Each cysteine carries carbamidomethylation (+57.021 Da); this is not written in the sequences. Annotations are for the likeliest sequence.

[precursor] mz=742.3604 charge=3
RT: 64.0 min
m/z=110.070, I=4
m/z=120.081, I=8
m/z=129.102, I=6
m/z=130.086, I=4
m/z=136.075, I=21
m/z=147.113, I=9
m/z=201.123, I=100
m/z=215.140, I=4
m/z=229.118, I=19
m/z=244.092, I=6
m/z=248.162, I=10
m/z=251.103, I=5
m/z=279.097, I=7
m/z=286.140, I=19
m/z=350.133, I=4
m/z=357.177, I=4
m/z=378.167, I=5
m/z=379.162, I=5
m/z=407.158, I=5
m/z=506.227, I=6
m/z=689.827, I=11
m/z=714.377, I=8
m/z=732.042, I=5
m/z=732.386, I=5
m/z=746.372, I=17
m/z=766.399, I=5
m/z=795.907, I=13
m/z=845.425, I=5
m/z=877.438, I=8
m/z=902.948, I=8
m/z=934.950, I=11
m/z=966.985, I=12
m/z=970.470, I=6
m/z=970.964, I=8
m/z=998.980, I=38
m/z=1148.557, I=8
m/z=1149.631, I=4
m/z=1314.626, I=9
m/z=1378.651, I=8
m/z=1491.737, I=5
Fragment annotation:
147.113 → y(1) +K
248.162 → y(2) +T
1148.557 → y(9)
1378.651 → y(11) +TE
689.827 → y(11)^2+
1491.737 → y(12) +L
746.372 → y(12)^2+
795.907 → y(13)^2+ +V
877.438 → y(14)^2+ +Y
934.950 → y(15)^2+ +D
970.470 → y(16)^2+ +A
998.980 → y(17)^2+ +G
229.118 → b(2) +DL
286.140 → b(3) +G
357.177 → b(4) +A
129.102 → y(1)-18
130.086 → y(1)-17
714.377 → y(12)-64^2+
902.948 → y(15)-64^2+
966.985 → y(17)-64^2+
201.123 → a(2)
215.140 → internal LT
244.092 → internal GAD
251.103 → internal DY-28
279.097 → internal DY
350.133 → internal ADY
378.167 → internal DYV
407.158 → internal GADY
136.075 → imm(Y)
970.964 → y(16)^2+ M+1
Potential peptides:
* DLGADYVLTEEELRM[+15.9949]PETK 0.99
Modified residues: oxidation on M15
Formula: C95H153N23O36S
Monoisotopic mass: 2224.0569 Da
Intensity explained: 88%
Bond coverage: 10 of 18
Organism: Mus musculus
Observed mass: 2224.059 Da

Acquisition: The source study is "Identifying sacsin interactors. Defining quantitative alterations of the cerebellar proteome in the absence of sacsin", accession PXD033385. The study covers Homo sapiens and Mus musculus. Mouse cerebellum lysed in 8 M urea, in-solution trypsin digestion, label-free nLC-ESI-MS/MS on Orbitrap Exploris 480; sacsin immunoprecipitation eluates from differentiated SH-SY5Y cells analysed on Q Exactive HF. Conditions of this sample: strain: C57BL/6; material: cerebellum; genotype: Sacs knockout; extract: whole tissue lysate (8 M urea); method: Orbitrap Exploris 480. The digest was prepared with trypsin. Fragmentation technique: HCD.